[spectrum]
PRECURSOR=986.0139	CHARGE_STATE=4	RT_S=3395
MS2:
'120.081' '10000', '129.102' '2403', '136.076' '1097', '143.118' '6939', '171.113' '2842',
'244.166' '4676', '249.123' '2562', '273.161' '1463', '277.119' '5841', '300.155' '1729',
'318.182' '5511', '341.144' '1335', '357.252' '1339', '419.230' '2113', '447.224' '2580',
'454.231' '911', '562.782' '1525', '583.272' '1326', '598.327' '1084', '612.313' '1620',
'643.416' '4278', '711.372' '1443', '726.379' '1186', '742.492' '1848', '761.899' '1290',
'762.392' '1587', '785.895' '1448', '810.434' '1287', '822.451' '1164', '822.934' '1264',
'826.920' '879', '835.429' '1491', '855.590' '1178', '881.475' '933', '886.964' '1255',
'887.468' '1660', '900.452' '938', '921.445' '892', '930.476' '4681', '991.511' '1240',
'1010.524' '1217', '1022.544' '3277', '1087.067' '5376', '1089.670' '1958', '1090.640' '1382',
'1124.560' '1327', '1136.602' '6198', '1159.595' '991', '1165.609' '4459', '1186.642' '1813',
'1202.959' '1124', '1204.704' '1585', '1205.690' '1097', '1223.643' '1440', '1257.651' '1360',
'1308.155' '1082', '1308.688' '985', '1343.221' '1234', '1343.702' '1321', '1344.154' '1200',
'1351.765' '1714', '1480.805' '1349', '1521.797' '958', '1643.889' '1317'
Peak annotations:
mz,ion
244.17,y2
357.25,y3
643.42,y6
742.49,y7
1089.67,y10
1204.70,y11
1351.77,y12
1480.81,y13
1643.89,y14
822.45,y14²⁺
886.96,y15²⁺
930.48,y16²⁺
1022.54,y18²⁺
1087.07,y19²⁺
1136.60,y20²⁺
1165.61,y31³⁺
1257.65,y33³⁺
171.11,b2
318.18,b3
447.22,b4
900.45,b8
785.90,b14²⁺
835.43,b15²⁺
129.10,y1-H2O
826.92,b15-NH3²⁺
143.12,a2
419.23,a4
249.12,internal-FE-CO
277.12,internal-FE
300.16,internal-VAE
454.23,internal-PENI
583.27,internal-PENIE
711.37,internal-PENIEK
120.08,imm F
136.08,imm Y
887.47,y15²⁺+i
Sequences that fit:
1. GIFEPENIEKVAENVVEALSEYEFDSFLVGTKLPK [very strong, 99%]
Modified residues: none
Molecular formula: C181H278N40O58
Calculated monoisotopic mass: 3940.0034 Da
Mass error: +5.9 ppm
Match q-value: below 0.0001
From protein: tRNA pseudouridine synthase Pus10 (pus10, Q6M124)
Residues the ladder does not order: G1-I2, P5-I8, E9-N14, A18-L19, S26-L28, G30-K32, P34-K35

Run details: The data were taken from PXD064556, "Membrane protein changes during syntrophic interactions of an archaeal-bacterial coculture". The study's record names Nitratidesulfovibrio vulgaris str. Hildenborough and Methanococcus maripaludis S2. Conditions of this sample: treatment: monoculture; material: whole cells; medium: CCMA medium, anaerobic, 37 °C; time: stationary phase. Proteolytic enzyme: trypsin. Fragment spectra were generated by HCD and measured on Orbitrap Exploris 480.